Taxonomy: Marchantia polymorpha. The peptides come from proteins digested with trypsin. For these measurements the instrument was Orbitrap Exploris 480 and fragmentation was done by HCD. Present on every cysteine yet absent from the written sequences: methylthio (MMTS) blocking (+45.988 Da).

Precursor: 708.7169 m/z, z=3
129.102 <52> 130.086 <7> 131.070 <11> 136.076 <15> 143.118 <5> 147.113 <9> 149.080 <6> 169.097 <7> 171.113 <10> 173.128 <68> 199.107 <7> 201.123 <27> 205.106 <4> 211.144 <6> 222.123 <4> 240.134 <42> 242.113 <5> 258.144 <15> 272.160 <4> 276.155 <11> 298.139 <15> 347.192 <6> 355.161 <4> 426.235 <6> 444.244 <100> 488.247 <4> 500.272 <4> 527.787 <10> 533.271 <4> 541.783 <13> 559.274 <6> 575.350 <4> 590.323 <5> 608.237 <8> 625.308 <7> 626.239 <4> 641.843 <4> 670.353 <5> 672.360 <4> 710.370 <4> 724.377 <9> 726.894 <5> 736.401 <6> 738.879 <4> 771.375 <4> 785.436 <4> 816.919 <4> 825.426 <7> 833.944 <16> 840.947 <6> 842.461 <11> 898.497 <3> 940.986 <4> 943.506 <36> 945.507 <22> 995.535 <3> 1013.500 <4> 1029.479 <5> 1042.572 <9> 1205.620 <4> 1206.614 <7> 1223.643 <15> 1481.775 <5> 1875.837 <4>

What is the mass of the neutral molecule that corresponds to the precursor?
2123.129 Da = 3 × (m/z − 1.00728).

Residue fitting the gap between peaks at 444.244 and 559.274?
Observed 115.030, residue mass 115.027, matched to aspartate (D).

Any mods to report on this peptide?
Modifications to report: none.

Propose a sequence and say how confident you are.
SIEKPIYNHVTGLLDPAEK - 99%

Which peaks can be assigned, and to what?
147.113: y1 | 276.155: y2 | 347.192: y3 | 444.244: y4 | 559.274: y5 | 672.360: y6 | 785.436: y7 | 842.461: y8 | 943.506: y9 | 1042.572: y10 | 590.323: y11^2+ | 833.944: y15^2+ | 201.123: b2 | 945.507: b8 | 541.783: b9^2+ | 641.843: b11^2+ | 670.353: b12^2+ | 726.894: b13^2+ | 840.947: b15^2+ | 129.102: y1-18 | 130.086: y1-17 | 258.144: y2-18 | 426.235: y4-18 | 825.426: y8-17 | 533.271: b9-17^2+ | 173.128: a2 | 143.118: int. GL-28 | 169.097: int. PA | 171.113: int. GL | 211.144: int. PI | 272.160: int. TGL | 298.139: int. PAE | 488.247: int. PIYN | 625.308: int. PIYNH | 724.377: int. PIYNHV | 136.076: Imm-Y

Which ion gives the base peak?
The peak at m/z 444.244 belongs to y4, i.e. the last 4 residues (PAEK), charge 1+.

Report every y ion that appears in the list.
y1, y2, y3, y4, y5, y6, y7, y8, y9, y10, y11 and y15.

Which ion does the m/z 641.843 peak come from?
The ion b11^2+ accounts for m/z 641.843: the first 11 residues (SIEKPIYNHVT), charge 2+.

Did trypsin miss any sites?
Missed sites: 0.